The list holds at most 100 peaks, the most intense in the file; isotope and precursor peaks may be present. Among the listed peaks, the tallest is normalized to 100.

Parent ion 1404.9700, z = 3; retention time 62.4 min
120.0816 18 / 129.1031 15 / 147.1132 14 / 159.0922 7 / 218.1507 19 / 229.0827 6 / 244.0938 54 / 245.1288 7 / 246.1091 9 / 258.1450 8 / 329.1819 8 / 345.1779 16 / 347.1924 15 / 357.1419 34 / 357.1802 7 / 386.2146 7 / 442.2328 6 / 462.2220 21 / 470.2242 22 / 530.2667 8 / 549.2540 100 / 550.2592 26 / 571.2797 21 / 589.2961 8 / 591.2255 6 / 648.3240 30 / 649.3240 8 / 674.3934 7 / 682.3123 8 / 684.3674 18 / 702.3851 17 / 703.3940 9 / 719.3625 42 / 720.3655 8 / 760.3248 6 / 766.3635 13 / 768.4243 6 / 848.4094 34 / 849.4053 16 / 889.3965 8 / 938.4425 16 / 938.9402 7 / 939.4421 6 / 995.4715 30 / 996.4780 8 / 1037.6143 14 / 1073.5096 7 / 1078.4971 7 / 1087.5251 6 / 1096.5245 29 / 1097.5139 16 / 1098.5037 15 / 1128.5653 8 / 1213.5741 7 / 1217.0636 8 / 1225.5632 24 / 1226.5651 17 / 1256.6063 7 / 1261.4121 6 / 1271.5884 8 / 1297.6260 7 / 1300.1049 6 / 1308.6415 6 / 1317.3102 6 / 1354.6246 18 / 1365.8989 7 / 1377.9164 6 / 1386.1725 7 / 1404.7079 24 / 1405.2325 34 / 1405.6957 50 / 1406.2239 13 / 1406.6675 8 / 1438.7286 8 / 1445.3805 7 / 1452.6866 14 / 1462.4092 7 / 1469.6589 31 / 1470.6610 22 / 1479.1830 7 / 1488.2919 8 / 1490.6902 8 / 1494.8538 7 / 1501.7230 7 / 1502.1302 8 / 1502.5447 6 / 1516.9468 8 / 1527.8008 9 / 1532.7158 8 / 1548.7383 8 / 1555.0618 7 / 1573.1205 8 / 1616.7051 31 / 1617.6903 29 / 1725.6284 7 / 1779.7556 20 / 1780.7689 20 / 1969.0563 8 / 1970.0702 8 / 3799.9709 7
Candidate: SGLSPFLGDDDTETLNNVLSGNWYFDEETFEAVSDEAK via the M+1 peak
Conf.: 0.80
Precursor neutral mass: 4211.888 Da (M+1 peak)
Interpreted peaks:
120.0816: F immonium
129.1031: y1-H2O
147.1132: y1
159.0922: W immonium
218.1507: y2
245.1288: int PF
258.1450: b3
329.1819: y3-H2O
345.1779: b4
347.1924: y3
442.2328: b5
462.2220: y4
530.2667: int PFLGD
549.2540: y5
550.2592: y5 isotope
589.2961: b6
648.3240: y6
649.3240: y6 isotope
674.3934: a7
684.3674: b7-H2O
702.3851: b7
703.3940: b7 isotope
719.3625: y7
720.3655: y7 isotope
848.4094: y8
849.4053: y8 isotope
995.4715: y9
996.4780: y9 isotope
1078.4971: y10-H2O
1096.5245: y10
1225.5632: y11
1226.5651: y11 isotope
1354.6246: y12
1616.7051: y14
1779.7556: y15
1780.7689: y15 isotope

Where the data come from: The sample was obtained from Homo sapiens. Which fragmentation method? HCD.